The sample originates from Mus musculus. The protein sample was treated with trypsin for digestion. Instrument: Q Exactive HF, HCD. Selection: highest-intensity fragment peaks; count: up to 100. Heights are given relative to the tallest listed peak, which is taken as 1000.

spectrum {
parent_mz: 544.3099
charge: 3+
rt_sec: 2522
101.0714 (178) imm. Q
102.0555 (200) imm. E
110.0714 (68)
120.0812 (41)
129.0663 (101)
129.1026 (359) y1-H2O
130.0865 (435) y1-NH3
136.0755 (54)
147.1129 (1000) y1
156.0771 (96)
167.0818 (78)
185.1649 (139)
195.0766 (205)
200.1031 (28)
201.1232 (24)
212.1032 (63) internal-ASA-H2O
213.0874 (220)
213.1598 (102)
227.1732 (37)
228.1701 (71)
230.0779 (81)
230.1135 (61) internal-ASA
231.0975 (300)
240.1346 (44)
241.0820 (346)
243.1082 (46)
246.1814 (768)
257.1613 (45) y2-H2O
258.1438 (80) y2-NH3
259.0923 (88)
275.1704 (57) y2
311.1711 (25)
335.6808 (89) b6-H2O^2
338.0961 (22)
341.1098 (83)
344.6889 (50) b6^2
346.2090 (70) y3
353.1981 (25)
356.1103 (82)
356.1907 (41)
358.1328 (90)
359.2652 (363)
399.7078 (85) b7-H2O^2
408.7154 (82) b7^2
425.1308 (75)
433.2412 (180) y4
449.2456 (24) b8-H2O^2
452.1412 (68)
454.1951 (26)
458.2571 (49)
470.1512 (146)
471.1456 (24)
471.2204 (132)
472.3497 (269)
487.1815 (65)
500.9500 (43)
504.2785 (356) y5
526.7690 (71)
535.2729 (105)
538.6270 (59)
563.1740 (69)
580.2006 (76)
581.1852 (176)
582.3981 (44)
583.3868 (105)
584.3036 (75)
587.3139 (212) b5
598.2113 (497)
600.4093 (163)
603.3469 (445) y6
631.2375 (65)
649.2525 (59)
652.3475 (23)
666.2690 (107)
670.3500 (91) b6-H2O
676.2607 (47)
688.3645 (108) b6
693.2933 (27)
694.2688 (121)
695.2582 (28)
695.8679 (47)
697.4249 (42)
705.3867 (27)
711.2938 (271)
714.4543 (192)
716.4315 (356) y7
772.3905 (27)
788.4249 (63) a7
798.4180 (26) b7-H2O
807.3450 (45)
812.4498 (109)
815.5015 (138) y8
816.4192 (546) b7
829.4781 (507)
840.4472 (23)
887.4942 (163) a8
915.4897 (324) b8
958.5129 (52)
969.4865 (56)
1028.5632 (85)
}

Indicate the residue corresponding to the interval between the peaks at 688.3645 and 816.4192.
The step is 128.0547; glutamine (Q) has residue mass 128.0586 and matches it.

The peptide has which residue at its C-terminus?
Lysine, symbol K.

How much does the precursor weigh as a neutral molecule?
1629.908 Da = 3 × (m/z − 1.00728).

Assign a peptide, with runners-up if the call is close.
VRTTETQVLVASAQK
How sure: 0.99
Next best: none